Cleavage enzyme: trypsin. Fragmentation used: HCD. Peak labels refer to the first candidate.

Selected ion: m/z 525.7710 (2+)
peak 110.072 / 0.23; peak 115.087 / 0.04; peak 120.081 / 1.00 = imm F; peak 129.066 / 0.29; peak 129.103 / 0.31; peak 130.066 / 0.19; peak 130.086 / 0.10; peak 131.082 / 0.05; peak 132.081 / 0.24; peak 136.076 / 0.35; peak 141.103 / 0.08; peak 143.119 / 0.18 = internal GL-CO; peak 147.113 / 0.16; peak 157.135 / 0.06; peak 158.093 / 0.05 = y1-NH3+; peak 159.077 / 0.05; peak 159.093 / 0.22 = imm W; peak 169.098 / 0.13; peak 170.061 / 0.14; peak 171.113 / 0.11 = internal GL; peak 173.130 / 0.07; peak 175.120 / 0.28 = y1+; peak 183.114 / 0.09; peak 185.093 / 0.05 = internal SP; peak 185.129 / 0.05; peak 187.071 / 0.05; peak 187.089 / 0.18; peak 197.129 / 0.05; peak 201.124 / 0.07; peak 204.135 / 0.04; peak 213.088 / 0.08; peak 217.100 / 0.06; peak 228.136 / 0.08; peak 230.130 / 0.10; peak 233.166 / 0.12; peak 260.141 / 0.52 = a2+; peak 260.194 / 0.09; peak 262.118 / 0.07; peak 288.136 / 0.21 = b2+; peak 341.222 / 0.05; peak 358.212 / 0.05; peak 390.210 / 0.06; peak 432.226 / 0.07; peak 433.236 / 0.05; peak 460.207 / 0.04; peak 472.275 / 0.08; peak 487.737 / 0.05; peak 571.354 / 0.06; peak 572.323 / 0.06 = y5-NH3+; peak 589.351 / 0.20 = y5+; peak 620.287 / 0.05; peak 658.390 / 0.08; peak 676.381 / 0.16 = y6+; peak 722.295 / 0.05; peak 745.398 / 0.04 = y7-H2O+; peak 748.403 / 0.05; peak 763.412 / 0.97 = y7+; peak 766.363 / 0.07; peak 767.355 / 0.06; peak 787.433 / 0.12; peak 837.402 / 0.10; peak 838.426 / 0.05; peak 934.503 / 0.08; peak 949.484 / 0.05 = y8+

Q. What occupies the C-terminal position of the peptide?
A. R, arginine.

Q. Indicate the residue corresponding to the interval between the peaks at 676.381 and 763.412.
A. The gap is 87.031, which matches serine (S), residue mass 87.032.

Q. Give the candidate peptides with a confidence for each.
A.
- TWSSPFGLR (0.99)